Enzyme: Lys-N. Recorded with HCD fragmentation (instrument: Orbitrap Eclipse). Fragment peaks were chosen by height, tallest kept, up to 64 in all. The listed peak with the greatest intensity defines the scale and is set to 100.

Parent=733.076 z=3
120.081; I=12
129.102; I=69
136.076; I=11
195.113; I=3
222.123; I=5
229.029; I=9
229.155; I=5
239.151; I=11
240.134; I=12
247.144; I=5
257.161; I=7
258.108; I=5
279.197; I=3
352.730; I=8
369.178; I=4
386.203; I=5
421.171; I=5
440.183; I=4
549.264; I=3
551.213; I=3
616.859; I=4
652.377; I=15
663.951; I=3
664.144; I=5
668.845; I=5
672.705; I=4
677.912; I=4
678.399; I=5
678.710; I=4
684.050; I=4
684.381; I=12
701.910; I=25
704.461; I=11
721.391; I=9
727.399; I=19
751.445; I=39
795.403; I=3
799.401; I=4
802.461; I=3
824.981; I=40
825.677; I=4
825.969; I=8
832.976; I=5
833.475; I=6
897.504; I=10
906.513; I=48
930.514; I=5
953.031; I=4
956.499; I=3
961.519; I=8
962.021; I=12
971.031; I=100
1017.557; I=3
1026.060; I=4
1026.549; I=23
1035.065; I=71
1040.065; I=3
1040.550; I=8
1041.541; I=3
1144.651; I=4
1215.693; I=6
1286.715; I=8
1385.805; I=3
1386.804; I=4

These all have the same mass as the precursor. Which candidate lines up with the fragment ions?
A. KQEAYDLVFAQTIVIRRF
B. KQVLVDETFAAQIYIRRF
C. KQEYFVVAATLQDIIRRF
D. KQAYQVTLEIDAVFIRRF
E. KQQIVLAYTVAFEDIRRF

C (KQEYFVVAATLQDIIRRF). Matched ions (b and y): 5 for A, 3 for B, 14 for C, 3 for D and 5 for E.

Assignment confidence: 99%
Assigned peaks: b2-H2O²⁺ (120.081) | imm. Y (136.076) | b2-H2O (239.151) | b2-NH3 (240.134) | FV internal (247.144) | b2 (257.161) | QE internal (258.108) | y5²⁺ (352.730) | b3-NH3 (369.178) | b3 (386.203) | QEY internal (421.171) | EYF internal (440.183) | b4 (549.264) | y10²⁺ (616.859) | y11²⁺ (652.377) | y12²⁺ (701.910) | y5 (704.461) | p-NH3³⁺ (727.399) | y13²⁺ (751.445) | b6 (795.403) | y6-NH3 (802.461) | y14²⁺ (824.981) | y15-H2O²⁺ (897.504) | y15²⁺ (906.513) | y7-NH3 (930.514) | y16-H2O²⁺ (962.021) | y16²⁺ (971.031) | y17-H2O²⁺ (1026.060) | y17-NH3²⁺ (1026.549) | y17²⁺ (1035.065) | y9-NH3 (1144.651) | y10-NH3 (1215.693) | y11-NH3 (1286.715)